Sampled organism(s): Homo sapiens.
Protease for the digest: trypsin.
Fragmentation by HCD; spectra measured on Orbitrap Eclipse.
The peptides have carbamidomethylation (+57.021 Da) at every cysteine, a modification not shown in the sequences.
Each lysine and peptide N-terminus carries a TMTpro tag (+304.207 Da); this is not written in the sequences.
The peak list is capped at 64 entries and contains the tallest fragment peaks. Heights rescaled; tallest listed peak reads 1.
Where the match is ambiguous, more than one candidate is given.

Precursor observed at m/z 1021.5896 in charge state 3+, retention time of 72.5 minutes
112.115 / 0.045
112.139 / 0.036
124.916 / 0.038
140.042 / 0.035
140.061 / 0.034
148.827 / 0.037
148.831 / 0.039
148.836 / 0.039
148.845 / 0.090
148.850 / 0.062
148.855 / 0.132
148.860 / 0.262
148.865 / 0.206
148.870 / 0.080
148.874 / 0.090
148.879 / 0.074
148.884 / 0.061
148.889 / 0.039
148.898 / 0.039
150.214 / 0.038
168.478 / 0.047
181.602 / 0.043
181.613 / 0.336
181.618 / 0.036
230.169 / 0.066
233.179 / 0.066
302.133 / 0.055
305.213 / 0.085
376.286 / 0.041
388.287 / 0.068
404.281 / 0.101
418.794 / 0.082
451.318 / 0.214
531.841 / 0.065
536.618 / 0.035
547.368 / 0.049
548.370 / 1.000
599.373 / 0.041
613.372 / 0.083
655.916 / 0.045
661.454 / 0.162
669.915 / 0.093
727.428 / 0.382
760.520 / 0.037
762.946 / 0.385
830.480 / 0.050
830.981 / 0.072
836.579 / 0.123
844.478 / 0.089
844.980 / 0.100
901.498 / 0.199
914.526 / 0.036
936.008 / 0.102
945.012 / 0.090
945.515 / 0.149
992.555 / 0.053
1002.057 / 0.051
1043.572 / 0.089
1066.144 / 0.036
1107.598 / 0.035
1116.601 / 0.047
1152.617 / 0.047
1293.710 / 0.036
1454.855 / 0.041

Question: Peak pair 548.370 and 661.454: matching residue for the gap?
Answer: Here the gap is 113.084, a match for leucine or isoleucine (L/I) with its residue mass of 113.084.

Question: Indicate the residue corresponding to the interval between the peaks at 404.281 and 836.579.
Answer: The gap amounts to 432.298; the matching residue is lysine (K) with a TMTpro tag at residue mass 432.302.

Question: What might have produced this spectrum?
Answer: VKPEYLDAYNSLTEAVLPK, 99%

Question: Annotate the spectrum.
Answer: {"302.133": "int. TEA", "305.213": "cleaved tag", "376.286": "a1", "404.281": "b1", "418.794": "b2(2+)", "451.318": "y1", "531.841": "b4(2+)", "548.370": "y2", "613.372": "b5(2+)", "661.454": "y3", "669.915": "b6(2+)", "727.428": "b7(2+)", "760.520": "y4", "762.946": "b8(2+)", "836.579": "b2", "844.478": "b9(2+)", "844.980": "b9(2+)+i", "901.498": "b10(2+)", "936.008": "b11-18(2+)", "945.012": "b11(2+)", "945.515": "b11(2+)+i", "992.555": "b12-18(2+)", "1043.572": "b13-17(2+)", "1107.598": "b14-18(2+)", "1116.601": "b14(2+)"}

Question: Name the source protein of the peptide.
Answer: Protein NipSnap homolog 1 (NIPSNAP1, Q9BPW8), residues 79 to 97.

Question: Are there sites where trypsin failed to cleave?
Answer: Zero missed sites.